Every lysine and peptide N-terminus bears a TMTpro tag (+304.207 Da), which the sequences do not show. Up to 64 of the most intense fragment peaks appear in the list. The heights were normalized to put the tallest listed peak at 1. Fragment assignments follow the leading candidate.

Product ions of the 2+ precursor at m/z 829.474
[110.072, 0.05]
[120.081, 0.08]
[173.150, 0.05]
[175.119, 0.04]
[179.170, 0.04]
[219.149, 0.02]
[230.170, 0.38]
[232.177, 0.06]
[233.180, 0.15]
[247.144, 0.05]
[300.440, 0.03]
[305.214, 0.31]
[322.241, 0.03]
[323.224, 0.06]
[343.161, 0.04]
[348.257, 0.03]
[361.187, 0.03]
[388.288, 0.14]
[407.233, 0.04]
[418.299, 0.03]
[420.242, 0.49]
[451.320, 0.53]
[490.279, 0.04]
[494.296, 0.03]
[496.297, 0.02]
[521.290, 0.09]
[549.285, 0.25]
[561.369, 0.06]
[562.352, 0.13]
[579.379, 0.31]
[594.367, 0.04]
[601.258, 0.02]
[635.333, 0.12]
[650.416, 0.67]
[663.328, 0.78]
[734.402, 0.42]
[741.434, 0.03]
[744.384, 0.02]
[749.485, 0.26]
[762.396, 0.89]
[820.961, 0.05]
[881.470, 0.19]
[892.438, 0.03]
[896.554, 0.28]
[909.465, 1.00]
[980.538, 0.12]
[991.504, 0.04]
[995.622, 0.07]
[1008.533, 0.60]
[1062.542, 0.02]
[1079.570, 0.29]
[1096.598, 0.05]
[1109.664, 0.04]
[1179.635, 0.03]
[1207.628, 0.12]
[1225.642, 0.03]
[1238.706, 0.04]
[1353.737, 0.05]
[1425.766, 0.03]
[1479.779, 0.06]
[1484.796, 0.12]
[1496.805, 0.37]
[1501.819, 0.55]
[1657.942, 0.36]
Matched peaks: y1 +K 451.320; y2 +Q 579.379; y3 +A 650.416; y4 +V 749.485; y5 +F 896.554; y6 +V 995.622; y7 +N 1109.664; y8 +Q[Deamidated] 1238.706; b1 +D 420.242; b2 +Q[Deamidated] 549.285; b3 +N 663.328; b4 +V 762.396; b5 +F 909.465; b6 +V 1008.533; b7 +A 1079.570; b8 +Q 1207.628; y2-H2O 561.369; y2-NH3 562.352; b4-H2O 744.384; b5-NH3 892.438; b6-NH3 991.504; b7-NH3 1062.542; a2 521.290; a3 635.333; a4 734.402; a5 881.470; a6 980.538; a8 1179.635; precursor-NH3++ 820.961; precursor 1657.942; int VF-CO 219.149; int VF 247.144; int Q[Deamidated]NV 343.161; int NVF 361.187; imm(F) 120.081; cleaved tag 305.214
Proposed peptide: DQ[Deamidated]NVFVAQK
Assignment confidence: very strong, 99%
Lower-ranked matches: none
Chemical formula: C62[13C]14H122N14[15N]4O22 | From protein: Collagen alpha-3(VI) chain (COL6A3, P12111) | Location: 1848-1856 | Neutral mass: 1656.933 Da | Residues whose order the peaks leave open: none

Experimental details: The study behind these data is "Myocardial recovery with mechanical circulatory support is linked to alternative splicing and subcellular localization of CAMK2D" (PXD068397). The sample was taken from Homo sapiens. Proteolytic enzyme: trypsin. Instrument for these spectra: Q Exactive HF-X. Charge deconvolution was applied to those fragments whose charge was readable.